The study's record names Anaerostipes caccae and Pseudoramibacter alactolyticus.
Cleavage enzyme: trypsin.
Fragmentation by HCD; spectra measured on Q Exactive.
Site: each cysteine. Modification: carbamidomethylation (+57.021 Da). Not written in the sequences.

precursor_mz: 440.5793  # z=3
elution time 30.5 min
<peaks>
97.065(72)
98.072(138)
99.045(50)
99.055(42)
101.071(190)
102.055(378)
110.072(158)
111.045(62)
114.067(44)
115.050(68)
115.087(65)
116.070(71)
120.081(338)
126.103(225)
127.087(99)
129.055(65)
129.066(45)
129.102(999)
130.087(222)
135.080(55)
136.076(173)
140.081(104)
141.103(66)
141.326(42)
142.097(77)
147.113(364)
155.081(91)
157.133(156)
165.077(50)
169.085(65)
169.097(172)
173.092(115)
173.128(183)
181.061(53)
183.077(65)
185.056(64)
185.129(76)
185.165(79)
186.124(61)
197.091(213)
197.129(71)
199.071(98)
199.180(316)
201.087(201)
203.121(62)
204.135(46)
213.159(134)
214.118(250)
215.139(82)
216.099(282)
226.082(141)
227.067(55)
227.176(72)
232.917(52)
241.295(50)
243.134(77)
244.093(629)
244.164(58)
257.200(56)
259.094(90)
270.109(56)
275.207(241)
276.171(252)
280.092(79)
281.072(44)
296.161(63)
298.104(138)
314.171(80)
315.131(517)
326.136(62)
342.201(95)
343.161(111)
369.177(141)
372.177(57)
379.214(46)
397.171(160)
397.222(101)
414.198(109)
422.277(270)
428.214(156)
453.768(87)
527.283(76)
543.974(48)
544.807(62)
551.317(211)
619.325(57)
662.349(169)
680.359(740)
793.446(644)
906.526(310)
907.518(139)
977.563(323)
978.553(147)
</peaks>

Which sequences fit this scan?
VNEALIEEFKK
Probability correct: 0.99
Competing matches: nothing close

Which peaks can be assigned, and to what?
129.102 [y1-18], 680.359 [y5], 793.446 [y6], 315.131 [int NEA], 102.055 [immonium E], 147.113 [y1], 120.081 [immonium F], 977.563 [y8], 906.526 [y7], 422.277 [y3], 214.118 [b2], 275.207 [y2], 130.087 [y1-17], 197.091 [b2-17], 551.317 [y4], 662.349 [y5-18], 397.171 [b4-17], 428.214 [int NEAL], 343.161 [b3], 414.198 [b4], 397.222 [y6^2+], 453.768 [y7^2+], 314.171 [int EAL], 527.283 [b5], 296.161 [int EAL-18], 326.136 [b3-17], 544.807 [y9-18^2+], 186.124 [a2], 372.177 [int IEE]

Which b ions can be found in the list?
b2, b3, b4 and b5.